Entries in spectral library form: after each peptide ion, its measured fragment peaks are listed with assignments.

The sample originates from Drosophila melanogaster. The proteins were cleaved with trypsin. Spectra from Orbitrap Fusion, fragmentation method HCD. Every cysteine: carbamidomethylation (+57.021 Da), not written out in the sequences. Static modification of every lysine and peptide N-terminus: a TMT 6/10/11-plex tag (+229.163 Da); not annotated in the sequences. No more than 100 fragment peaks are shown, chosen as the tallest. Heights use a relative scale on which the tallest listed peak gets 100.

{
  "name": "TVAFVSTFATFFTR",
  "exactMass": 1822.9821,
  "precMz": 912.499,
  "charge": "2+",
  "mass_to_charge": [120.081,136.076,158.092,173.149,175.119,175.156,176.160,180.307,190.513,208.270,219.113,221.128,227.964,230.170,252.228,259.140,276.167,287.191,302.150,302.533,303.223,314.263,320.160,323.114,331.217,331.651,343.255,345.133,376.275,378.661,381.753,402.291,406.209,412.656,430.287,450.266,459.270,473.326,479.924,501.324,507.268,648.392,744.231,747.461,782.286,834.493,836.986,890.458,918.532,990.502,1077.535,1078.539,1095.880,1176.608,1177.611,1294.510,1323.672,1324.676,1395.713,1450.762,1494.779,1495.573,1555.702,1595.833,1622.843,1637.957,1649.853,1666.864,1667.867,1669.872],
  "relInt": [96,14,13,20,46,10,18,9,9,9,10,11,51,100,10,14,10,9,12,11,37,9,15,9,86,10,14,9,14,10,10,29,13,9,45,9,9,10,9,48,9,53,10,24,10,15,11,10,24,13,14,27,10,11,25,9,10,50,55,10,46,9,12,23,12,10,14,62,76,32],
  "ion": ["imm F","","y1-NH3","","y1","","","","","","","","","intact tag","","y2-NH3","y2","","int TFA-H2O","","a1","","int TFA","","b1","","","","","","","a2","y3-NH3","","b2","","","a3","","b3","","b4","","b5","","b6","","","","y8","y9","","","y10","","","y11","","","","","","","","","","","","",""]
}
Certainty: high, 99%

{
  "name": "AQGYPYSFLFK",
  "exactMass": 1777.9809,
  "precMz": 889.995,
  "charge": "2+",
  "mass_to_charge": [110.071,120.081,136.076,153.480,159.091,177.637,188.160,227.958,230.169,233.128,241.064,262.229,273.212,274.745,301.207,330.270,343.255,370.107,376.274,429.265,433.297,441.143,472.296,473.328,486.287,505.316,523.344,621.356,636.426,649.352,762.415,783.493,870.527,924.910,996.494,1031.486,1095.256,1130.643,1394.611,1461.982,1613.006,1621.847,1734.961],
  "relInt": [57,77,37,10,15,10,13,35,100,11,19,10,20,9,32,12,15,35,58,21,18,15,11,13,38,13,40,44,19,57,11,13,22,15,12,12,11,40,13,15,11,13,11],
  "ion": ["","imm F","imm Y","","","","","","intact tag","","","","a1","","b1","","","","y1","b2","","","","","b3","","y2","a4","y3","b4","","y4","y5","","b7","","","y7","","","","",""]
}
Certainty: high, 99%